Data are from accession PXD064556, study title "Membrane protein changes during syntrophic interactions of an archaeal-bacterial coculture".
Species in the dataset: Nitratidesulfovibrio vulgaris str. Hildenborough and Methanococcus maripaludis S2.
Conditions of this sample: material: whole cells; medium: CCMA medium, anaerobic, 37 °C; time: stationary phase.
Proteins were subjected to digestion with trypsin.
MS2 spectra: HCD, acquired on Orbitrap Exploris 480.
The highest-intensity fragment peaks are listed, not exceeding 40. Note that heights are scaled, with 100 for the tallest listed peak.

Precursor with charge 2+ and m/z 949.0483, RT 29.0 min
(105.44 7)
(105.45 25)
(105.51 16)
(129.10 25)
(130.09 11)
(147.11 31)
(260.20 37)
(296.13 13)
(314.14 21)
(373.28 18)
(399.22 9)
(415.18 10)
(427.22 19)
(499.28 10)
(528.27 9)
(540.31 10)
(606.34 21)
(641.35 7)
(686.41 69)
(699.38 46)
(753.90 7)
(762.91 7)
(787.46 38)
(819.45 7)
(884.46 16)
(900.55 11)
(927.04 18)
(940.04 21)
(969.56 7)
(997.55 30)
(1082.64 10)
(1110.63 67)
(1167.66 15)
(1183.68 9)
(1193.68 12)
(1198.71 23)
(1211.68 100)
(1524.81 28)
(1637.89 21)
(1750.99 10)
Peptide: TINRVDGQIITPSEILK
Estimated confidence: 0.99
PTMs: none
Molecular formula: C83H145N23O27
Mass error: +7.4 ppm
Matched intensity: 88%
Cleavages seen: 8 of 16
Species: Nitratidesulfovibrio vulgaris
Precursor neutral mass: 1896.082 Da
Order not fixed by the main ion series: T1-D6, G7-Q8, P12-E14
Peak assignments: 129.10 y1-H2O, 130.09 y1-NH3, 147.11 y1, 260.20 y2, 296.13 internal-PSE-H2O, 314.14 internal-PSE, 373.28 y3, 399.22 internal-ITPS, 415.18 internal-TPSE, 427.22 internal-PSEI, 499.28 b9 2+, 540.31 internal-PSEIL, 606.34 b11 2+, 686.41 y6, 699.38 b6, 753.90 b14-H2O 2+, 762.91 b14 2+, 787.46 y7, 819.45 b15 2+, 884.46 b8, 900.55 y8, 940.04 precursor-H2O 2+, 997.55 b9, 1082.64 a10, 1110.63 b10, 1183.68 a11, 1193.68 b11-H2O, 1198.71 y11, 1211.68 b11, 1524.81 b14, 1637.89 b15, 1750.99 b16